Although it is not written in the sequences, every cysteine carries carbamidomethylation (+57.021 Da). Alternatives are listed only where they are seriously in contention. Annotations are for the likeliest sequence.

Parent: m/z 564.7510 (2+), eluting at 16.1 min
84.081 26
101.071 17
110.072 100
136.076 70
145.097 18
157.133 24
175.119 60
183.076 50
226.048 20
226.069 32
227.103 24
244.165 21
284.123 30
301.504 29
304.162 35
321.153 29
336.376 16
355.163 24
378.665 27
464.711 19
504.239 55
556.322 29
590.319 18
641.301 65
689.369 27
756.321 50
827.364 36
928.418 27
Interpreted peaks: y1 at 175.119 | y2 at 304.162 | y4 at 504.239 | y5 at 641.301 | y5++ at 321.153 | y6 at 756.321 | y6++ at 378.665 | y7 at 827.364 | y8 at 928.418 | y8++ at 464.711 | b2-H2O at 183.076 | b3-H2O at 284.123 | b4-H2O at 355.163 | Imm-H at 110.072
Best match: (ac)-SATADHAEER
Chance of being right: 0.99
Other contenders: none close
Elemental formula: C44H69N15O20 | Error: +2.8 ppm | Intensity explained: 62% | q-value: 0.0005 | Residues the ladder does not order: S1-A2, A7-E8

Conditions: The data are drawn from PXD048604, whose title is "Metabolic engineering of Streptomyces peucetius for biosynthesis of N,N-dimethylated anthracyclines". The material is from Streptomyces peucetius subsp. caesius. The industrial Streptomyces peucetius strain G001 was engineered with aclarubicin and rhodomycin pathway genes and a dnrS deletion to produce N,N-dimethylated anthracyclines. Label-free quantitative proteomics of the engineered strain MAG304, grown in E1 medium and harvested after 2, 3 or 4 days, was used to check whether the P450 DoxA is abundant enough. The peptides result from digestion with trypsin. Mass spectrometer Q Exactive HF, fragmentation HCD.